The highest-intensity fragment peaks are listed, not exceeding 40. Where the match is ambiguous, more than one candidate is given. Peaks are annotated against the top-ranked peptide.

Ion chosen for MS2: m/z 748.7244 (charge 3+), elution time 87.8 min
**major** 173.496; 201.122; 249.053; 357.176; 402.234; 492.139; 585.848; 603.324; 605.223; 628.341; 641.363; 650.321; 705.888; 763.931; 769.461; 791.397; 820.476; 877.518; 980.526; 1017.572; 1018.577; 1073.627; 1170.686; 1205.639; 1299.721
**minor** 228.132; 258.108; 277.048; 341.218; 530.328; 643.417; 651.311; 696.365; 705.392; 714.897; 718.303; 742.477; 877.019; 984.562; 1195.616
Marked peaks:
228.132 → internal VQ
249.053 → a2+
258.108 → internal QE
277.048 → b2+
341.218 → internal IVQ
357.176 → internal VQE
402.234 → y4+
492.139 → b5+
530.328 → y5+
585.848 → y11++
605.223 → b6+
641.363 → y12-H2O++
643.417 → y6+
705.392 → y13-H2O++
705.888 → y13-NH3++
718.303 → b7+
742.477 → y7+
763.931 → y14++
820.476 → y15++
877.019 → y16++
877.518 → y16++ isotope
984.562 → y19++
1073.627 → y10+
1170.686 → y11+
1299.721 → y12+
What it could be: {"DC[Carboxymethyl]SGALIVQEPPSFVIKPASK": 0.99}
Calculated monoisotopic mass: 2243.1508 Da | Mass error: +0.3 ppm | Explained intensity: 67% | Backbone bonds with an ion: 11 of 20 | Measured neutral mass: 2243.151 Da

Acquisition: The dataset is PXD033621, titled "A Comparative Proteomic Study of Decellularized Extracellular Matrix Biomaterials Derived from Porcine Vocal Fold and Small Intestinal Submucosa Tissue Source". Sample origin: Sus scrofa. Protein cleavage by trypsin. Instrument of acquisition: Orbitrap Fusion.